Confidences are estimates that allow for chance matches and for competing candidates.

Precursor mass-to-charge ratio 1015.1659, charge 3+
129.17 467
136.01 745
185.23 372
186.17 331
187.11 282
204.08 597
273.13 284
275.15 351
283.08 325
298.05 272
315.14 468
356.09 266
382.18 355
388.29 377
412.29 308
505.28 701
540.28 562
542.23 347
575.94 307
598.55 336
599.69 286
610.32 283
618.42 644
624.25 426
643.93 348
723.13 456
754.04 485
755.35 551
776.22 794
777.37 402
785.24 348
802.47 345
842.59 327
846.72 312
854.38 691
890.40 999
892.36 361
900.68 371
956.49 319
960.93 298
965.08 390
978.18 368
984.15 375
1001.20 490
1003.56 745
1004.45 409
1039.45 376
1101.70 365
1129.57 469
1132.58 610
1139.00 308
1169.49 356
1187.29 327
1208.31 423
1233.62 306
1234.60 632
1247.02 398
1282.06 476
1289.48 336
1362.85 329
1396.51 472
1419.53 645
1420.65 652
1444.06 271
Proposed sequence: ALQNLSQVFSTSGYQGETELNSAITEAGK
Probability correct: 0.99
PTMs: none
Elemental formula: C130H207N35O49
Calculated mass: 3042.4782 Da
Error: -0.8 ppm
Bond coverage: 15 of 28
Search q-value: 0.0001
Precursor neutral mass: 3042.476 Da
Labelled peaks:
204.08,y2
275.15,y3
505.28,y5
618.42,y6
776.22,y8
890.40,y9
1003.56,y10
1132.58,y11
1233.62,y12
1362.85,y13
1419.53,y14
185.23,b2
540.28,b5
755.35,b7
854.38,b8
956.49,b18++
1420.65,b27++
610.32,b6-NH3
136.01,imm(Y)
777.37,y8 13C
1004.45,y10 13C

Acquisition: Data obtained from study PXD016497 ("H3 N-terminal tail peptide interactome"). Taxon: Xenopus laevis. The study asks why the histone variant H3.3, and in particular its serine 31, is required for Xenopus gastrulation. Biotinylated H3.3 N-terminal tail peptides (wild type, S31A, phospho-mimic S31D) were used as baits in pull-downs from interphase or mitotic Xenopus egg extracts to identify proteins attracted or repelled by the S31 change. The sample: material: egg extract; extract: biotinylated H3.3 N-terminal tail peptide pull-down, streptavidin beads. Proteins were cut into peptides with trypsin. Instrument: Orbitrap Fusion; fragmentation: HCD. Fragments were measured at unit resolution, so match them within 0.5 m/z.